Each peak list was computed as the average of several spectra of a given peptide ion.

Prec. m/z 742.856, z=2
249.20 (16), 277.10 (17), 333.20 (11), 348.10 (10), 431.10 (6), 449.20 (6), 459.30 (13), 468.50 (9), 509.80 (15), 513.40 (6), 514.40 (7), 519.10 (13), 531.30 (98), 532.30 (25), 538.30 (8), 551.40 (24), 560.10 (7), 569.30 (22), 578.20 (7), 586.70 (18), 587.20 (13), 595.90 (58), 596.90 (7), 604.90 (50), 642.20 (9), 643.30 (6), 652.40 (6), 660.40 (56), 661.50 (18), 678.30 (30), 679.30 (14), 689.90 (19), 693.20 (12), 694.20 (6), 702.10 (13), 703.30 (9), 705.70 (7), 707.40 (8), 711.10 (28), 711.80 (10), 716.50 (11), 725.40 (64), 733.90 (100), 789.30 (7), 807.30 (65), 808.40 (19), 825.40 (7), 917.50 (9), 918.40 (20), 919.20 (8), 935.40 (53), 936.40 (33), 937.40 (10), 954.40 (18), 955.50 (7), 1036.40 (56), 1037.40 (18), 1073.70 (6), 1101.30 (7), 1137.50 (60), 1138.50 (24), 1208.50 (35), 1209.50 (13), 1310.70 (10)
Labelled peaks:
y3 +SAR 333.20
y5 +PT 531.30
y6 +E 660.40
y7 +M(+15.99) 807.30
y8 +Q 935.40
y8++ 468.50
y9 +T 1036.40
y10 +T 1137.50
y10++ 569.30
y11 +A 1208.50
y11++ 604.90
b2 +YL 277.10
b3 +A 348.10
b4 +T 449.20
b6 +TQ 678.30
b7 +M(+15.99) 825.40
b8 +E 954.40
b12 1310.70
y5-H2O 513.40
y6-H2O 642.20
y7-H2O 789.30
y8-NH3 918.40
y8-H2O++ 459.30
y9-H2O++ 509.80
y11-H2O++ 595.90
y12-H2O++ 652.40
b4-H2O 431.10
a2 249.20
precursor-H2O++ 733.90
b6 M+1 679.30
y7 M+1 808.40
y8 M+1 936.40
b8 M+1 955.50
y9 M+1 1037.40
y10 M+1 1138.50
y11 M+1 1209.50
Peptide: YLATTQM(+15.99)EPTSAR (confidence 0.99)
Calculated mass: 1483.6977 Da | From protein: Aminopeptidase 1 (ape1, Q9USX1) | Protein positions: 137-149 | Residues whose order the peaks leave open: Y1-L2, P9-T10, S11-A12

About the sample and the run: Sample from Schizosaccharomyces pombe. Note that fragmentation was by CID. Fragment tolerance: 0.5 m/z.